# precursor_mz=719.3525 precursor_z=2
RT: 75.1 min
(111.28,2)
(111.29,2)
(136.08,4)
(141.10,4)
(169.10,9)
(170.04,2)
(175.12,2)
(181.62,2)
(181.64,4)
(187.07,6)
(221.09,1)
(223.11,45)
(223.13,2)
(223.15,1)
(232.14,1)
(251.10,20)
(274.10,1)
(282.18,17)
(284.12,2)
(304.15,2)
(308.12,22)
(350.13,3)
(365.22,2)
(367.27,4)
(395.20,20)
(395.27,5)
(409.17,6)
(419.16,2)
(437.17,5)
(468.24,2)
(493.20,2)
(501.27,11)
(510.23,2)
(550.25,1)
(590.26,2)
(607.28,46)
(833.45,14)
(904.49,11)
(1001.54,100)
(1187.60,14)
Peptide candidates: {"SYGEPALLPDYGR": "99%"}
Elemental formula: C65H96N16O21; Precursor mass error: -2.2 ppm; Bond coverage: 10 of 12; Measured neutral mass: 1436.690 Da
Matched peaks: 136.08 (immonium Y), 141.10 (int(PA-CO)), 169.10 (int(PA)), 175.12 (y1), 187.07 (int(GE)), 221.09 (int(YG)), 223.11 (a2), 232.14 (y2), 251.10 (b2), 282.18 (int(PAL)), 284.12 (int(GEP)), 308.12 (b3), 350.13 (int(YGE)), 395.20 (y3), 395.27 (int(PALL)), 409.17 (a4), 419.16 (b4-H2O), 437.17 (b4), 493.20 (y4-NH3), 501.27 (y9 2+), 510.23 (y4), 590.26 (y5-NH3), 607.28 (y5), 833.45 (y7), 904.49 (y8), 1001.54 (y9), 1187.60 (y11)

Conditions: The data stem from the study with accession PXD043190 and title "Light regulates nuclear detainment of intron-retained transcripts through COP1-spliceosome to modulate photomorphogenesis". This one is from Arabidopsis thaliana. Sample details: genotype: DCS2 overexpression (YFP tag); treatment: immunoprecipitation bait DCS2 (YFP tag). Digestion: trypsin. Peptides were fragmented with HCD and the spectra were recorded on Orbitrap Fusion.